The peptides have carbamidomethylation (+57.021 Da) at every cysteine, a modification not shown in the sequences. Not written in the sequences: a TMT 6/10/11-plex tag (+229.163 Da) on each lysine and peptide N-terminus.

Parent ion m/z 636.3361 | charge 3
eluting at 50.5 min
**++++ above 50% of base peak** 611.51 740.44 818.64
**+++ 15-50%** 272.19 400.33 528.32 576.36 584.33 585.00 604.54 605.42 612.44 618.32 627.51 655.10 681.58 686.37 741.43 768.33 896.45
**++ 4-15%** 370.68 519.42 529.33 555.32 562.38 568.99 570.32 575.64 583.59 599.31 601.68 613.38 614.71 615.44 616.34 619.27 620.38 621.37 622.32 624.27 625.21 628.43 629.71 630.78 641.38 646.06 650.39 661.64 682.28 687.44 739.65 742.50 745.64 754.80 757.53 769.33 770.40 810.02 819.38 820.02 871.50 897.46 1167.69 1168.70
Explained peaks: 740.44 [b6]; 611.51 [b12++]; 818.64 [b16++]; 741.43 [b6 13C]; 686.37 [y6]; 272.19 [y2]; 584.33 [y12++]; 400.33 [y3]; 681.58 [b14-H2O++]; 528.32 [y4]; 655.10 [b13++]; 819.38 [b7-H2O]; 687.44 [y6 13C]; 599.31 [y5]; 641.38 [b5]; 1167.69 [y12]; 757.53 [y7]; 570.32 [b4]; 745.64 [b15-H2O++]; 871.50 [y8]; 1168.70 [y12 13C]; 529.33 [y4 13C]; 646.06 [b13-H2O++]
Proposed peptides:
1) DPGAAVPGAANASAQQPR - near certain
Protein match: Protein-lysine 6-oxidase (LOX, P28300)
Protein positions: 71-88
Organism: Homo sapiens
Neutral mass: 1905.986 Da
Stretches of unproven order: D1-A4, P7-A10, P17-R18

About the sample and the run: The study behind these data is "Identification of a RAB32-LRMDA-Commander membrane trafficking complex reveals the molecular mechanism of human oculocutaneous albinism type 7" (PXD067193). Organism: Homo sapiens. Cleavage enzyme: trypsin. Frag. method: CID. Expect fragment mass errors of up to 0.5 m/z.